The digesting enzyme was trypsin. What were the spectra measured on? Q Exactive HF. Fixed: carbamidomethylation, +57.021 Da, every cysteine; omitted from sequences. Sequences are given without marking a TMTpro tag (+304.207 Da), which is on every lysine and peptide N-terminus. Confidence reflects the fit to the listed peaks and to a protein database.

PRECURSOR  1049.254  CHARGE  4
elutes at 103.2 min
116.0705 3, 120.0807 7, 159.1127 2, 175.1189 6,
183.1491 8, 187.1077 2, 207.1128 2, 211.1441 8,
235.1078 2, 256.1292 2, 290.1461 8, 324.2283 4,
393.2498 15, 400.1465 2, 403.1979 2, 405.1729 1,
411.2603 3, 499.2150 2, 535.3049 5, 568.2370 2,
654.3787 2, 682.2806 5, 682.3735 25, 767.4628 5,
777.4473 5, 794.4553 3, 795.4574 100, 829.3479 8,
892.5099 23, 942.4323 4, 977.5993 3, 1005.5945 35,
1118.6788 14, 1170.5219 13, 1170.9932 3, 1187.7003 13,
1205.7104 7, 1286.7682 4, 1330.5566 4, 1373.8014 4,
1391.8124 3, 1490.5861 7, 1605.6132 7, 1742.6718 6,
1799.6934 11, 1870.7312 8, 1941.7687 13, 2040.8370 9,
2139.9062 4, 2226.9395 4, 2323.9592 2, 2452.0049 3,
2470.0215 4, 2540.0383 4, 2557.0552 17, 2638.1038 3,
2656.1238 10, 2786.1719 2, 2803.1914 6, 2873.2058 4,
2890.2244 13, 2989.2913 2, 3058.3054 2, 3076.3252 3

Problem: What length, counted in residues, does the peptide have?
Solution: It has 34 residues.

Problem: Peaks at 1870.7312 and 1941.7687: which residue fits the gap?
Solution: A gap of 71.0375 fits alanine (A), residue mass 71.0371.

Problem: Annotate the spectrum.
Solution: 175.12 -> y1+, 290.15 -> y2+, 405.17 -> y3+, 568.24 -> y4+, 682.28 -> y5+, 829.35 -> y6+, 942.43 -> y7+, 1170.52 -> y9+, 1330.56 -> y10+, 1490.59 -> y11+, 1605.61 -> y12+, 1742.67 -> y13+, 1799.69 -> y14+, 1870.73 -> y15+, 1941.77 -> y16+, 2040.84 -> y17+, 2139.91 -> y18+, 2226.94 -> y19+, 1170.99 -> y20++, 2470.02 -> y21+, 2557.06 -> y22+, 2656.12 -> y23+, 2803.19 -> y24+, 2890.22 -> y25+, 2989.29 -> y26+, 3076.33 -> y27+, 535.30 -> b2+, 682.37 -> b3+, 795.46 -> b4+, 892.51 -> b5+, 1005.59 -> b6+, 1118.68 -> b7+, 1205.71 -> b8+, 1391.81 -> b10+, 2323.96 -> y20-NH3+, 2452.00 -> y21-H2O+, 2540.04 -> y22-NH3+, 2638.10 -> y23-H2O+, 2786.17 -> y24-NH3+, 2873.21 -> y25-NH3+, 3058.31 -> y27-H2O+, 777.45 -> b4-H2O+, 1187.70 -> b8-H2O+, 1286.77 -> b9-H2O+, 1373.80 -> b10-H2O+, 654.38 -> a3+, 767.46 -> a4+, 977.60 -> a6+, 159.11 -> internal SV-CO, 183.15 -> internal LP-CO, 187.11 -> internal SV, 207.11 -> internal SF-CO, 211.14 -> internal LP, 235.11 -> internal SF, 324.23 -> internal LPL, 411.26 -> internal PLLS, 120.08 -> imm(F)

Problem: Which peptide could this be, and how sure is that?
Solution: TEFLPLLSVSFVSENSVVAAGHDCCPMLFNYDDR (very strong, 99%)